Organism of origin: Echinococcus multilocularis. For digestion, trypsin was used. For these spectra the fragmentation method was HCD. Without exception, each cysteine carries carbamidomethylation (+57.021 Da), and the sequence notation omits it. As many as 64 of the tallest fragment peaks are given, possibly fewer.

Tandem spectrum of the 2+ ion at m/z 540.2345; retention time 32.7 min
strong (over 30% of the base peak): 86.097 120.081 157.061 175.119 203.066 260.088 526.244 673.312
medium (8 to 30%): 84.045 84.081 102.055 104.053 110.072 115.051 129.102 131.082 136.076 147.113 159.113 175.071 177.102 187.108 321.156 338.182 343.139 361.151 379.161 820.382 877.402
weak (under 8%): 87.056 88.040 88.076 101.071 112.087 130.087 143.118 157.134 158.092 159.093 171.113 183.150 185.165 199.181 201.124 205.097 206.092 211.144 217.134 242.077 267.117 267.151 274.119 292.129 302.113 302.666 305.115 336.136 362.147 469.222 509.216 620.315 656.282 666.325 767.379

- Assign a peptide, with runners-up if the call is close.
  SDGFFGMYR
Confidence: firm, 99%

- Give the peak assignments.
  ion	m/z
y1	175.119
y2	338.182
y3	469.222
y4	526.244
y5	673.312
y6	820.382
y7	877.402
b2	203.066
b3	260.088
y1-NH3	158.092
y2-NH3	321.156
y4-NH3	509.216
y5-NH3	656.282
b3-H2O	242.077
a2	175.071
int(GF-CO)	177.102
int(GF)	205.097
int(FGM)	336.136
imm D	88.040
imm M	104.053
imm R-NH3	112.087
imm F	120.081
imm Y	136.076

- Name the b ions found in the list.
  b2 and b3.